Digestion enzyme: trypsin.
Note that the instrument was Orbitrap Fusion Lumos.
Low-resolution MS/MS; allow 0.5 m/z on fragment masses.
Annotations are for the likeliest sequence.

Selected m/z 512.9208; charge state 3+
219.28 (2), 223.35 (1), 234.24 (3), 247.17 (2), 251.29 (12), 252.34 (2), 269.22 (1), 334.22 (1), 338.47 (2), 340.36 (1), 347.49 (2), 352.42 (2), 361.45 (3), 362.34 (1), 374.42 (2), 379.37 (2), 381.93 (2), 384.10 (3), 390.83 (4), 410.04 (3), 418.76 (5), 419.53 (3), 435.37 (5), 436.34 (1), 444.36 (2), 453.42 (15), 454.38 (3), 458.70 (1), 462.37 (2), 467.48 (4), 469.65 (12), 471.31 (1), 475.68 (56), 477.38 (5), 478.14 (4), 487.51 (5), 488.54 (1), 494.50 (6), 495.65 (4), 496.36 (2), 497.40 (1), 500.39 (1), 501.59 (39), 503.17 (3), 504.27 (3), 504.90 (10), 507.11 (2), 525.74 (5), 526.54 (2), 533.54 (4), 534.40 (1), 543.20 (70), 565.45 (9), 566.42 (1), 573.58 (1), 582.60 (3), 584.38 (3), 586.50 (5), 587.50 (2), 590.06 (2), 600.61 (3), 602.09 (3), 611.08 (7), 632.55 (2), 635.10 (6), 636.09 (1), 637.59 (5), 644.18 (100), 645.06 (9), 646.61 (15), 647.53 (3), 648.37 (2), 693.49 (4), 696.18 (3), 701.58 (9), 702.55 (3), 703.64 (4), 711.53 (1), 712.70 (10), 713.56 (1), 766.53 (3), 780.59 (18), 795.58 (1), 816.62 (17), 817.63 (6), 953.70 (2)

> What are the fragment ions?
[(374.42, "y_4"), (487.51, "y_5"), (586.50, "y_6"), (701.58, "y_7"), (816.62, "y_8"), (477.38, "y_9^2"), (543.20, "y_10^2"), (600.61, "y_11^2"), (644.18, "y_12^2"), (712.70, "y_13^2"), (475.68, "y_13^3"), (251.29, "b_2"), (453.42, "b_4"), (584.38, "b_5"), (582.60, "b_10^2"), (611.08, "b_11^2"), (646.61, "b_12^2"), (435.37, "b_4-H2O"), (693.49, "a_6"), (436.34, "b_4-H2O M+1"), (454.38, "b_4 M+1"), (488.54, "y_5 M+1"), (587.50, "y_6 M+1"), (702.55, "y_7 M+1"), (817.63, "y_8 M+1")]

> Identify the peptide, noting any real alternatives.
LHSDMHDDVLGAVK, confident, 99%

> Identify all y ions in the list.
y4, y5, y6, y7, y8, y9, y10, y11, y12 and y13.

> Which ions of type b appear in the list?
b2, b4, b5, b10, b11 and b12.